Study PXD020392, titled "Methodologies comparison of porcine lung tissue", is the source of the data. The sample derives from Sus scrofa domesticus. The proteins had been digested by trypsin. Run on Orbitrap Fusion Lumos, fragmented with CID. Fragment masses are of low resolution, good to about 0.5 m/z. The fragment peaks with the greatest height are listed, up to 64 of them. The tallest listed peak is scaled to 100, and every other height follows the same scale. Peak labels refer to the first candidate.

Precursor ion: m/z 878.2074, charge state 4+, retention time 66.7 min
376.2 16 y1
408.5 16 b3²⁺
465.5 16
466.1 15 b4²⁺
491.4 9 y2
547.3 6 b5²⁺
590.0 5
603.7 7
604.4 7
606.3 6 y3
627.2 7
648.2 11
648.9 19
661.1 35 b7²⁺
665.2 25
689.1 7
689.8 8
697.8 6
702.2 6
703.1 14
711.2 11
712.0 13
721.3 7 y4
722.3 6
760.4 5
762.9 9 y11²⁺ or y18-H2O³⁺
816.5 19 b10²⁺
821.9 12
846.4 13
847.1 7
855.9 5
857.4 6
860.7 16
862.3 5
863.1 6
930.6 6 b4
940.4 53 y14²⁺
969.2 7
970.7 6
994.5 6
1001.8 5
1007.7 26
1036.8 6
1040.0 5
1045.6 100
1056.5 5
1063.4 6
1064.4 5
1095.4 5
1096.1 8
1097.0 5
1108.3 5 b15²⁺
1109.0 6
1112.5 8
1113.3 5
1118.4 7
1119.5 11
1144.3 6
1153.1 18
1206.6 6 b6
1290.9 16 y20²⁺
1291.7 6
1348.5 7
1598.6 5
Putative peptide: [TMT6plex]-K[TMT6plex]LDDYLNTPLPEEIDTSTREDDDK[TMT6plex] (prob. 0.99)
Molecular formula: C143[13C]12H248N33[15N]3O55; Theoretical neutral mass: 3508.8029 Da; Mass error: -0.7 ppm; Bond coverage: 11 of 23; Neutral mass: 3508.800 Da; Order not shown by the fragments: K1-D3, T8-L10, P11-D15, T16-E20